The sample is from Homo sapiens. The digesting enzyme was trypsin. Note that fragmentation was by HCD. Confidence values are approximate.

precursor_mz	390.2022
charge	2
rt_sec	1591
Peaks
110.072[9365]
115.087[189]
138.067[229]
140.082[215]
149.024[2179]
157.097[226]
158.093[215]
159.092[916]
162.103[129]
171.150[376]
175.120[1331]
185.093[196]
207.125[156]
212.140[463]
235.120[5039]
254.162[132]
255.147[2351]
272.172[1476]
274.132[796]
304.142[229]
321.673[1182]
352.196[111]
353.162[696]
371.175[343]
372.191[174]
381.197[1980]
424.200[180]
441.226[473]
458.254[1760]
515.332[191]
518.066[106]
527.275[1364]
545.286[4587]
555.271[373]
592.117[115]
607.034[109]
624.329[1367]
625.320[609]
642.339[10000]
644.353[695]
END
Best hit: HPSWPR [99%]
Precursor error: +3.1 ppm | Intensity explained: 86% | Protein: Transmembrane protein 200A (TMEM200A, Q86VY9) | Order taken from the database: none
Annotation: imm H = 110.07, internal-PS-CO = 157.10, y1-NH3 = 158.09, imm W = 159.09, y1 = 175.12, internal-PS = 185.09, a2 = 207.13, b2 = 235.12, y2-H2O = 254.16, y2-NH3 = 255.15, y2 = 272.17, b3-H2O = 304.14, y5^2 = 321.67, internal-PSW-H2O = 353.16, internal-PSW = 371.18, p-H2O^2 = 381.20, y3-NH3 = 441.23, y3 = 458.25, y4-H2O = 527.28, y4 = 545.29, y5-H2O = 624.33, y5 = 642.34